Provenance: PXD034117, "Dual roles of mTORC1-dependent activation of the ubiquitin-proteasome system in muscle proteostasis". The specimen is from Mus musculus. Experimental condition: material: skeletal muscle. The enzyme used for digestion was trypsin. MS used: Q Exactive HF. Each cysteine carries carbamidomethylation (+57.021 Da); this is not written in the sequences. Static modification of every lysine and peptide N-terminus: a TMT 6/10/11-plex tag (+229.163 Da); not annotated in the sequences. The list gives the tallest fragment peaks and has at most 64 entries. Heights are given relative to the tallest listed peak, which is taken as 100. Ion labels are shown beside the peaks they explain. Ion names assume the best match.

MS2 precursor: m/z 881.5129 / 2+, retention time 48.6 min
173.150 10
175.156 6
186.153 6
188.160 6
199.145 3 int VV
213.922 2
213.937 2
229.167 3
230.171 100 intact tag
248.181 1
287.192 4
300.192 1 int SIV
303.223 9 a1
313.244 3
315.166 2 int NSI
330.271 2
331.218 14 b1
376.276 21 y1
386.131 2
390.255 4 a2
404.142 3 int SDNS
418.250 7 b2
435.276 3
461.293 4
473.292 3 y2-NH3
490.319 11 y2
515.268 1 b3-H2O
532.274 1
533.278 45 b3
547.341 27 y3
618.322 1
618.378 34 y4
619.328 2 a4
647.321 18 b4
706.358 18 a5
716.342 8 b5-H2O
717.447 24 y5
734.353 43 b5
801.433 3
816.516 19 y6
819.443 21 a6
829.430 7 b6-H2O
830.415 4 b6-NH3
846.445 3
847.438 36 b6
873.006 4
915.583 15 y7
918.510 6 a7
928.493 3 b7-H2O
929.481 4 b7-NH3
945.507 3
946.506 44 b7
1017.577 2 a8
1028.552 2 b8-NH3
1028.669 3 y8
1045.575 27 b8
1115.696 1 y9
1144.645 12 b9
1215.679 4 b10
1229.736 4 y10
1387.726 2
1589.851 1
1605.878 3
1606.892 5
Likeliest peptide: TSDNSIVVVAGNK, probability 0.99
Backbone bonds with an ion: 12 of 12
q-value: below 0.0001
Protein match: Myosin-binding protein C, fast-type (Mybpc2, Q5XKE0)
Location: 544-556
Order not shown by the fragments: none